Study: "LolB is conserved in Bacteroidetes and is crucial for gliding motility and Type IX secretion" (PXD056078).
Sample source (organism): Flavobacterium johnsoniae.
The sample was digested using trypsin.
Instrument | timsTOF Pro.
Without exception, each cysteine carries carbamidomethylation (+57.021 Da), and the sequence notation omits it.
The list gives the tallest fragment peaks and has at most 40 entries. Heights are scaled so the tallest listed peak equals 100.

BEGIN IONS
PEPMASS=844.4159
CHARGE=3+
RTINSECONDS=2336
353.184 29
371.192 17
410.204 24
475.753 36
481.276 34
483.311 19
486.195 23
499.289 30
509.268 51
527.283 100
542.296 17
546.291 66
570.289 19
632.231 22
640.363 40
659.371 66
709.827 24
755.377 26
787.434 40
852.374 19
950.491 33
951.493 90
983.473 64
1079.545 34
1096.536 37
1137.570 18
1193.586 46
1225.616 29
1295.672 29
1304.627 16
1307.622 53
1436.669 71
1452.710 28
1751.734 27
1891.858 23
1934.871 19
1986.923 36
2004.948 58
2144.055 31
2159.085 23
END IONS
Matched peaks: 546.291 y5; 659.371 y6; 787.434 y7; 950.491 y8; 475.753 y8^2; 1079.545 y9; 1193.586 y11; 1307.622 y12; 1891.858 y17; 2004.948 y18; 371.192 b3; 527.283 b5; 640.363 b6; 983.473 b9; 1452.710 b14; 709.827 y13-NH3^2; 1986.923 y18-H2O; 2144.055 y20-NH3; 353.184 b3-H2O; 410.204 b4-H2O; 509.268 b5-H2O; 499.289 a5
Proposed sequence: ELQGVLDNNIQNGGEYQINDGIK
Confidence: 99%
Could also be: -
Modified residues: none | Chemical formula: C107H171N31O40 | Calculated monoisotopic mass: 2530.2300 Da | Backbone bonds with an ion: 11 of 22 | Measured neutral mass: 2530.226 Da | Order not shown by the fragments: E1-Q3, G4-V5, D7-N9, I10-Q11, N19-K23